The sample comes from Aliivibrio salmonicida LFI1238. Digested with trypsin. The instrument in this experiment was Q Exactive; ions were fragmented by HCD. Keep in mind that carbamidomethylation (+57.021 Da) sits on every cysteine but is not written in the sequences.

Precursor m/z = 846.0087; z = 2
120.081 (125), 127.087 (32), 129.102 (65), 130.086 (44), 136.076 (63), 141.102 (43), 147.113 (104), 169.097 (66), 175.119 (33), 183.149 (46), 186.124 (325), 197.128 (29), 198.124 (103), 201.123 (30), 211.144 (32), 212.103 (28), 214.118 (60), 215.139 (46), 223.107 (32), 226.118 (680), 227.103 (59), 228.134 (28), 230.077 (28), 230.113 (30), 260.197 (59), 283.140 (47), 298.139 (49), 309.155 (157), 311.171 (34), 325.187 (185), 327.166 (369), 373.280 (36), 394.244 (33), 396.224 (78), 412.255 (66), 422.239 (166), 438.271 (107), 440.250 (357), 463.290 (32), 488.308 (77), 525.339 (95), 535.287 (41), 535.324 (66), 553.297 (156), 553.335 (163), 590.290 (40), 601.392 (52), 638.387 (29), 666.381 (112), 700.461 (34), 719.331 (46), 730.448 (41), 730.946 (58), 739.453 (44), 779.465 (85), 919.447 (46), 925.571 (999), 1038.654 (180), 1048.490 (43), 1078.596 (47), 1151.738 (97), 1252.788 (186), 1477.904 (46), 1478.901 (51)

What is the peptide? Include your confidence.
NVPQTLIPQVIDLLK
Estimated confidence: 0.99

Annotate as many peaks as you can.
{"y1": 147.113, "y2": 260.197, "y3": 373.280, "y4": 488.308, "y5": 601.392, "y6": 700.461, "y8": 925.571, "y8++": 463.290, "y9": 1038.654, "y10": 1151.738, "y11": 1252.788, "y13": 1477.904, "y13++": 739.453, "b2": 214.118, "b3": 311.171, "y1-H2O": 129.102, "y1-NH3": 130.086, "y13-H2O++": 730.448, "y13-NH3++": 730.946, "a2": 186.124, "PQT-H2O internal": 309.155, "VPQ internal": 325.187, "PQT internal": 327.166, "IPQV internal": 438.271, "PQTL internal": 440.250, "PQVID internal": 553.297, "PQTLI internal": 553.335, "PQVIDL internal": 666.381, "y13 iso1": 1478.901}
Another precursor seems to contribute: KYFNLEGLLPEAIESIEEQTGR (3+, m/z 846.10): y1 175.119, y5 590.290, y6 719.331, y8 919.447, y9 1048.490, b9 1078.596